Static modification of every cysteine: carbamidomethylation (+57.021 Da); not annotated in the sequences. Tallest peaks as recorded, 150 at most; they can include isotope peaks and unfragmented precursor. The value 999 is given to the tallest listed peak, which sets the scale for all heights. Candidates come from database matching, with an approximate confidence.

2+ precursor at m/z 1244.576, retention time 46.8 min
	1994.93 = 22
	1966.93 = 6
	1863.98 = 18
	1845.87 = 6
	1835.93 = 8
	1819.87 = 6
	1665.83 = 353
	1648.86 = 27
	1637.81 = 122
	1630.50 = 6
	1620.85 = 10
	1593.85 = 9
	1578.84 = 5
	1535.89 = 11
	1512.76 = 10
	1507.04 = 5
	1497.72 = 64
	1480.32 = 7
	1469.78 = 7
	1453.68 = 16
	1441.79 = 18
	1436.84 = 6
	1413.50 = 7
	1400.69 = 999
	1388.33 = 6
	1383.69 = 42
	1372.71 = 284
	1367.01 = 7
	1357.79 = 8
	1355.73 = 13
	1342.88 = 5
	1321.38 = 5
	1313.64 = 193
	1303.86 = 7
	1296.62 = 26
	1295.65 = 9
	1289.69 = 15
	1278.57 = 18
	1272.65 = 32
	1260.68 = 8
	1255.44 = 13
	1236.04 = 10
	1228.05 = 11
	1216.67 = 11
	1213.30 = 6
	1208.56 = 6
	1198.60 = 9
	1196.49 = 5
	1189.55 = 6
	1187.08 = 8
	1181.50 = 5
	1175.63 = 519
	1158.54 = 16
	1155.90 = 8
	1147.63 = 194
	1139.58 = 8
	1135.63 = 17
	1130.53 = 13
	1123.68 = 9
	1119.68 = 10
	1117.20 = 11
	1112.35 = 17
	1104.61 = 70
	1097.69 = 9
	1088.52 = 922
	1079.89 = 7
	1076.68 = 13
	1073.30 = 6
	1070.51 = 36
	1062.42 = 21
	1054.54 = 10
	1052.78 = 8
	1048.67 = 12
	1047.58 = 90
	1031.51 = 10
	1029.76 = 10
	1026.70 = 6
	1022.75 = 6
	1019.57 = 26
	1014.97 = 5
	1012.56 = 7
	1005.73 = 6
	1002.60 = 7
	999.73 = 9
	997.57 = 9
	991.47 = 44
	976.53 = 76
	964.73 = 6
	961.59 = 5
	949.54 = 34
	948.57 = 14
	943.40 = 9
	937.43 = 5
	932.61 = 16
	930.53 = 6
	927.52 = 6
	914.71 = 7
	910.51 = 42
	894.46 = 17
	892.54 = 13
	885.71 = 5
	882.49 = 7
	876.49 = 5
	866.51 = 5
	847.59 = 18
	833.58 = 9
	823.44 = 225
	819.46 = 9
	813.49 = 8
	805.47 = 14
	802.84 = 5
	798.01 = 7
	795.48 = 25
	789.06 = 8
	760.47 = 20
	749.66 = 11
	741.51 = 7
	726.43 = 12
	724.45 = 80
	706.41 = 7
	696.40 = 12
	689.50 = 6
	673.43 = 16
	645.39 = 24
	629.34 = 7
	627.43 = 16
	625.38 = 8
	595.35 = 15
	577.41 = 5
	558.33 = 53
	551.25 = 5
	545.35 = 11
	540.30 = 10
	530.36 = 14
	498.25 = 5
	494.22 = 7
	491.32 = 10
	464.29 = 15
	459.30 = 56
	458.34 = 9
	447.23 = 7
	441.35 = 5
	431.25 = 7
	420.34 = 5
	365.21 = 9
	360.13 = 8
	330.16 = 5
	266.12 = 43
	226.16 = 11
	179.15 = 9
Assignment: SRTLSQSSEAGAPQPPAPTMEVSC
Chance of being right: 99%
Other possibilities: none
Elemental formula: C101H166N30O39S2
Matched intensity: 76%
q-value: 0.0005
Source protein: Protein NDRG2 (NDRG2, A0A6J0UQN3)
Residues: 361-384
Order taken from the database: S1-E9, P16-A17, P18-M20, E21-V22, S23-C24
Peak assignments:
* 266.12 = y2
* 645.39 = a6
* 823.44 = y7
* 976.53 = b9
* 991.47 = y9
* 1019.57 = a10
* 1047.58 = b10
* 1048.67 = b10+i
* 1070.51 = y10-H2O
* 1088.52 = y10
* 1104.61 = b11
* 1147.63 = a12
* 1175.63 = b12
* 1272.65 = b13
* 1296.62 = y12-NH3
* 1313.64 = y12
* 1372.71 = a14
* 1383.69 = b14-NH3
* 1400.69 = b14
* 1497.72 = b15
* 1637.81 = a17
* 1648.86 = b17-NH3
* 1665.83 = b17
* 1994.93 = b20

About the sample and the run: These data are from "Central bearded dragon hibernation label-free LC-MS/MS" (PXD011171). The sample derives from Pogona vitticeps. Protein cleavage by trypsin. Analysis was carried out on Orbitrap Fusion Lumos. Fragment tolerance: 0.5 m/z.